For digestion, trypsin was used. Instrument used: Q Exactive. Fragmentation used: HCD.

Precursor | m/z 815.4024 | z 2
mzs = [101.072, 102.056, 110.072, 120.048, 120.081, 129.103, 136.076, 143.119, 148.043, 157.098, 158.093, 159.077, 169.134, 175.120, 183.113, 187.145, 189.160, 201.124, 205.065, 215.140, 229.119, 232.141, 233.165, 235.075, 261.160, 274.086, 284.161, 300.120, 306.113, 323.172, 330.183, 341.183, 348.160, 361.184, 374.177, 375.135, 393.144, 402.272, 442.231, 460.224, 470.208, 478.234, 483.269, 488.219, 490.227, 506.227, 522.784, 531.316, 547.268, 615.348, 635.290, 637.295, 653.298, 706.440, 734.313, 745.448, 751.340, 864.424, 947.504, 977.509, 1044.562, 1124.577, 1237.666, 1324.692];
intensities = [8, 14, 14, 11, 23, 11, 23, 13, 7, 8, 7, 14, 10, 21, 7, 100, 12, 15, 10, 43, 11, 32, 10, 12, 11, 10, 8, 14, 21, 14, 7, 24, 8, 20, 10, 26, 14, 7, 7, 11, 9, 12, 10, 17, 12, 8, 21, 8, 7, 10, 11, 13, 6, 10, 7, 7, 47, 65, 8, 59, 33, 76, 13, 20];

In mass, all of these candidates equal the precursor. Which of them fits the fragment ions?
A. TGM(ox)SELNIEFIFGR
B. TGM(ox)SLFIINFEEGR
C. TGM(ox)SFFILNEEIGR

Candidate B. How many b and y ions match? 7 for A, 16 for B and 7 for C.

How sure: 0.99
Peak labels:
- 102.06: E immonium
- 120.08: F immonium
- 158.09: y1-17
- 159.08: b2
- 175.12: y1
- 183.11: SL-18 internal
- 201.12: SL internal
- 205.07: GM(ox) internal
- 232.14: y2
- 233.17: LF-28 internal
- 235.08: M(ox)S internal
- 261.16: LF internal
- 306.11: b3
- 348.16: M(ox)SL internal
- 361.18: y3
- 375.14: b4-18
- 393.14: b4
- 442.23: b5-64
- 478.23: a5
- 488.22: b5-18
- 490.23: y4
- 506.23: b5
- 635.29: b6-18
- 637.30: y5
- 653.30: b6
- 734.31: y6-17
- 751.34: y6
- 864.42: y7
- 977.51: y8
- 1124.58: y9
- 1237.67: y10
- 1324.69: y11